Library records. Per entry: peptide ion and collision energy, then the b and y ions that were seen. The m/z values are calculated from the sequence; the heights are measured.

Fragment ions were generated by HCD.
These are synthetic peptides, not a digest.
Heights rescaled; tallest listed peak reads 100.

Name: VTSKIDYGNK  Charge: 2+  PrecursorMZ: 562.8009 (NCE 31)
m/z: 147.113 i: 17 label: y1
m/z: 201.123 i: 34 label: b2
m/z: 261.156 i: 12 label: y2
m/z: 318.177 i: 13 label: y3
m/z: 416.250 i: 6 label: b4
m/z: 419.227 i: 16 label: y7^2+
m/z: 462.743 i: 53 label: y8^2+
m/z: 481.241 i: 68 label: y4
m/z: 513.267 i: 85 label: y9^2+
m/z: 529.334 i: 11 label: b5
m/z: 596.267 i: 43 label: y5
m/z: 644.361 i: 26 label: b6
m/z: 709.352 i: 70 label: y6
m/z: 807.425 i: 5 label: b7
m/z: 837.446 i: 25 label: y7
m/z: 864.446 i: 7 label: b8
m/z: 924.479 i: 100 label: y8
m/z: 978.489 i: 4 label: b9
m/z: 1025.526 i: 28 label: y9

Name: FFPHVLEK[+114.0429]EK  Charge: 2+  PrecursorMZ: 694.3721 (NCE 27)
m/z: 147.113 i: 1 label: y1
m/z: 276.155 i: 1 label: y2
m/z: 295.144 i: 5 label: b2
m/z: 498.777 i: 10 label: y7^2+
m/z: 518.293 i: 3 label: y3
m/z: 529.256 i: 2 label: b4
m/z: 547.304 i: 100 label: y8^2+
m/z: 620.838 i: 5 label: y9^2+
m/z: 628.324 i: 3 label: b5
m/z: 647.336 i: 3 label: y4
m/z: 741.408 i: 1 label: b6
m/z: 760.420 i: 12 label: y5
m/z: 859.488 i: 13 label: y6
m/z: 996.547 i: 6 label: y7
m/z: 1093.600 i: 16 label: y8
m/z: 1241.631 i: 1 label: b9

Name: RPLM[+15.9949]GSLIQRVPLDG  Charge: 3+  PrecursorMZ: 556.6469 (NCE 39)
m/z: 191.066 i: 49 label: y2
m/z: 254.161 i: 17 label: b2
m/z: 257.644 i: 11 label: b4^2+
m/z: 286.155 i: 3 label: b5^2+
m/z: 304.150 i: 5 label: y3
m/z: 329.671 i: 12 label: b6^2+
m/z: 367.245 i: 29 label: b3
m/z: 386.213 i: 5 label: b7^2+
m/z: 401.203 i: 29 label: y4
m/z: 442.755 i: 2 label: b8^2+
m/z: 500.271 i: 4 label: y5
m/z: 514.281 i: 11 label: b4
m/z: 549.319 i: 2 label: y10^2+
m/z: 571.302 i: 12 label: b5
m/z: 584.835 i: 100 label: b10^2+
m/z: 634.369 i: 17 label: b11^2+
m/z: 656.373 i: 14 label: y6
m/z: 658.334 i: 37 label: b6
m/z: 682.895 i: 2 label: b12^2+
m/z: 739.437 i: 8 label: b13^2+
m/z: 771.418 i: 46 label: b7
m/z: 784.431 i: 44 label: y7
m/z: 796.951 i: 2 label: b14^2+
m/z: 884.502 i: 10 label: b8
m/z: 897.515 i: 22 label: y8
m/z: 1010.599 i: 5 label: y9
m/z: 1012.561 i: 5 label: b9

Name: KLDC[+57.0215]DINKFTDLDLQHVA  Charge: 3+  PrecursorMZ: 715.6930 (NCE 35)
m/z: 189.123 i: 24 label: y2
m/z: 242.186 i: 24 label: b2
m/z: 326.182 i: 100 label: y3
m/z: 357.213 i: 32 label: b3
m/z: 454.241 i: 13 label: y4
m/z: 517.244 i: 8 label: b4
m/z: 567.325 i: 13 label: y5
m/z: 567.784 i: 18 label: b9^2+
m/z: 618.308 i: 11 label: b10^2+
m/z: 632.271 i: 45 label: b5
m/z: 643.841 i: 3 label: y11^2+
m/z: 675.822 i: 21 label: b11^2+
m/z: 682.352 i: 13 label: y6
m/z: 732.364 i: 11 label: b12^2+
m/z: 745.355 i: 37 label: b6
m/z: 789.877 i: 42 label: b13^2+
m/z: 795.436 i: 13 label: y7
m/z: 846.419 i: 16 label: b14^2+
m/z: 859.398 i: 29 label: b7
m/z: 910.463 i: 26 label: y8
m/z: 952.446 i: 5 label: y16^2+
m/z: 978.978 i: 3 label: b16^2+
m/z: 987.493 i: 16 label: b8
m/z: 1011.511 i: 16 label: y9
m/z: 1158.579 i: 8 label: y10

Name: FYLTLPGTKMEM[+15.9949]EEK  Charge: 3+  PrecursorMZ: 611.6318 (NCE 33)
m/z: 147.113 i: 11 label: y1
m/z: 276.155 i: 8 label: y2
m/z: 311.139 i: 29 label: b2
m/z: 405.198 i: 1 label: y3
m/z: 424.223 i: 1 label: b3
m/z: 521.233 i: 1 label: y8^2+
m/z: 549.744 i: 6 label: y9^2+
m/z: 552.233 i: 4 label: y4
m/z: 598.270 i: 100 label: y10^2+
m/z: 654.812 i: 19 label: y11^2+
m/z: 681.276 i: 2 label: y5
m/z: 705.336 i: 10 label: y12^2+
m/z: 761.878 i: 21 label: y13^2+
m/z: 812.316 i: 11 label: y6
m/z: 843.410 i: 4 label: y14^2+
m/z: 940.411 i: 3 label: y7
m/z: 1041.459 i: 1 label: y8
m/z: 1098.481 i: 8 label: y9
m/z: 1195.533 i: 40 label: y10
m/z: 1308.617 i: 2 label: y11

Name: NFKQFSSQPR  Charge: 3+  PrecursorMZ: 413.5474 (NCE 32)
m/z: 136.589 i: 6 label: y2^2+
m/z: 175.119 i: 38 label: y1
m/z: 244.135 i: 2 label: y4^2+
m/z: 262.119 i: 6 label: b2
m/z: 272.172 i: 89 label: y2
m/z: 390.214 i: 5 label: b3
m/z: 400.230 i: 24 label: y3
m/z: 487.262 i: 100 label: y4
m/z: 489.262 i: 10 label: y8^2+
m/z: 518.272 i: 14 label: b4
m/z: 562.796 i: 1 label: y9^2+
m/z: 574.294 i: 57 label: y5
m/z: 665.341 i: 3 label: b5
m/z: 721.363 i: 32 label: y6
m/z: 849.421 i: 21 label: y7

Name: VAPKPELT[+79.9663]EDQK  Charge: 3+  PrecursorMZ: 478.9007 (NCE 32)
m/z: 147.113 i: 65 label: y1
m/z: 171.113 i: 93 label: b2
m/z: 275.171 i: 58 label: y2
m/z: 390.198 i: 25 label: y3
m/z: 519.241 i: 25 label: y4
m/z: 520.221 i: 36 label: y8^2+
m/z: 622.356 i: 6 label: b6
m/z: 632.795 i: 14 label: y10^2+
m/z: 668.313 i: 18 label: y11^2+
m/z: 1039.434 i: 100 label: y8

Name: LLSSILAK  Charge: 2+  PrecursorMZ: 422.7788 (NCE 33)
m/z: 147.113 i: 29 label: y1
m/z: 218.150 i: 30 label: y2
m/z: 227.175 i: 20 label: b2
m/z: 314.207 i: 4 label: b3
m/z: 331.234 i: 32 label: y3
m/z: 401.239 i: 21 label: b4
m/z: 444.318 i: 5 label: y4
m/z: 514.324 i: 2 label: b5
m/z: 531.350 i: 10 label: y5
m/z: 618.382 i: 100 label: y6
m/z: 731.466 i: 31 label: y7

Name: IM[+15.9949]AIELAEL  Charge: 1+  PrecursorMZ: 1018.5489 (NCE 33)
m/z: 261.127 i: 46 label: b2
m/z: 332.164 i: 100 label: b3
m/z: 445.248 i: 26 label: b4
m/z: 574.291 i: 38 label: b5
m/z: 687.375 i: 8 label: b6
m/z: 758.412 i: 5 label: b7
m/z: 887.454 i: 2 label: b8

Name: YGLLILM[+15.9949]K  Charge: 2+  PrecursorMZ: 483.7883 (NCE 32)
m/z: 147.113 i: 15 label: y1
m/z: 221.092 i: 100 label: b2
m/z: 294.148 i: 76 label: y2
m/z: 317.204 i: 1 label: y5^2+
m/z: 334.176 i: 58 label: b3
m/z: 373.746 i: 3 label: y6^2+
m/z: 407.232 i: 89 label: y3
m/z: 447.260 i: 10 label: b4
m/z: 520.316 i: 78 label: y4
m/z: 560.344 i: 3 label: b5
m/z: 633.400 i: 70 label: y5
m/z: 746.484 i: 23 label: y6
m/z: 803.506 i: 58 label: y7

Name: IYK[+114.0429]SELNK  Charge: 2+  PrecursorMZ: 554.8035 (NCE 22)
m/z: 147.113 i: 10 label: y1
m/z: 261.156 i: 13 label: y2
m/z: 277.155 i: 40 label: b2
m/z: 374.240 i: 7 label: y3
m/z: 416.730 i: 20 label: y6^2+
m/z: 498.261 i: 71 label: y7^2+
m/z: 503.282 i: 7 label: y4
m/z: 519.293 i: 37 label: b3
m/z: 590.314 i: 61 label: y5
m/z: 606.325 i: 4 label: b4
m/z: 735.367 i: 8 label: b5
m/z: 832.452 i: 100 label: y6
m/z: 848.451 i: 15 label: b6
m/z: 962.494 i: 12 label: b7
m/z: 995.516 i: 22 label: y7

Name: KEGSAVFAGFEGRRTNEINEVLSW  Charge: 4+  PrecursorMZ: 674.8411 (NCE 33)
m/z: 205.097 i: 98 label: y1
m/z: 258.145 i: 5 label: b2
m/z: 292.129 i: 100 label: y2
m/z: 315.166 i: 2 label: b3
m/z: 402.198 i: 1 label: b4
m/z: 405.213 i: 3 label: y3
m/z: 473.235 i: 2 label: b5
m/z: 572.304 i: 3 label: b6
m/z: 650.666 i: 1 label: b18^3+
m/z: 688.680 i: 6 label: b19^3+
m/z: 719.372 i: 1 label: b7
m/z: 731.694 i: 53 label: b20^3+
m/z: 764.717 i: 39 label: b21^3+
m/z: 765.722 i: 12 label: y20^3+
m/z: 787.408 i: 1 label: y13^2+
m/z: 790.409 i: 1 label: b8
m/z: 797.410 i: 3 label: b15^2+
m/z: 802.412 i: 21 label: b22^3+
m/z: 831.422 i: 9 label: b23^3+
m/z: 989.494 i: 1 label: y8
m/z: 1032.516 i: 1 label: b19^2+
m/z: 1097.038 i: 13 label: b20^2+
m/z: 1146.572 i: 9 label: b21^2+
m/z: 1148.079 i: 2 label: y20^2+

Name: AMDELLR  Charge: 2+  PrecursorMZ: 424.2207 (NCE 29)
m/z: 175.119 i: 12 label: y1
m/z: 203.085 i: 9 label: b2
m/z: 288.203 i: 5 label: y2
m/z: 318.112 i: 3 label: b3
m/z: 401.287 i: 12 label: y3
m/z: 530.330 i: 21 label: y4
m/z: 645.357 i: 100 label: y5
m/z: 776.397 i: 9 label: y6

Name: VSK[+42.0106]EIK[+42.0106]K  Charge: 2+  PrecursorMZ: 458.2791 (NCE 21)
m/z: 147.113 i: 35 label: y1
m/z: 187.108 i: 41 label: b2
m/z: 317.218 i: 17 label: y2
m/z: 357.213 i: 7 label: b3
m/z: 365.229 i: 59 label: y5^2+
m/z: 408.745 i: 88 label: y6^2+
m/z: 430.302 i: 17 label: y3
m/z: 486.256 i: 11 label: b4
m/z: 559.345 i: 50 label: y4
m/z: 599.340 i: 6 label: b5
m/z: 729.451 i: 86 label: y5
m/z: 769.445 i: 24 label: b6
m/z: 816.483 i: 100 label: y6